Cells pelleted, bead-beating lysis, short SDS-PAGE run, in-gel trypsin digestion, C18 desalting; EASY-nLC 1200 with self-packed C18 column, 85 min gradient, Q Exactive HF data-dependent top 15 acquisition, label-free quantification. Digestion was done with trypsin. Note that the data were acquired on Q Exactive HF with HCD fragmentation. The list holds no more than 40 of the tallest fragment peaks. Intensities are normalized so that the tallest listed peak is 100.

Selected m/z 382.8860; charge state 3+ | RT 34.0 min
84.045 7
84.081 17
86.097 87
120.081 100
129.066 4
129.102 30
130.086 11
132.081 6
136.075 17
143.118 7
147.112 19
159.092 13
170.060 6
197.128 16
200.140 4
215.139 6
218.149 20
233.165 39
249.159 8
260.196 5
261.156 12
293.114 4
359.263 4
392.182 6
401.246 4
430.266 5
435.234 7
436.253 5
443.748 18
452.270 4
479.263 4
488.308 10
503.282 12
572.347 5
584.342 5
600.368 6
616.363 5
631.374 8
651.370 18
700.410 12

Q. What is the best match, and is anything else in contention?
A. FLWQRPATK
Confidence: 0.98

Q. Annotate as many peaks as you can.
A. imm(F) 120.081, imm(L/I) 86.097, a2 233.165, y1-18 129.102, y1 147.112, y7^2 443.748, imm(K-17) 84.081, imm(W) 159.092, y6 700.410, b2 261.156, y1-17 130.086, y7-17^2 435.234, imm(Q-17) 84.045, y5 572.347

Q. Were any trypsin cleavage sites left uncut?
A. Missed cleavages: none.

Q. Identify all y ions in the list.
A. y1, y5, y6 and y7.

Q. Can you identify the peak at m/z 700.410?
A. Identity of m/z 700.410: y6 - the last 6 residues (QRPATK), charge 1+.

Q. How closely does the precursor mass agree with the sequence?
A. A theoretical m/z of 382.8855 puts the error at +1.4 ppm.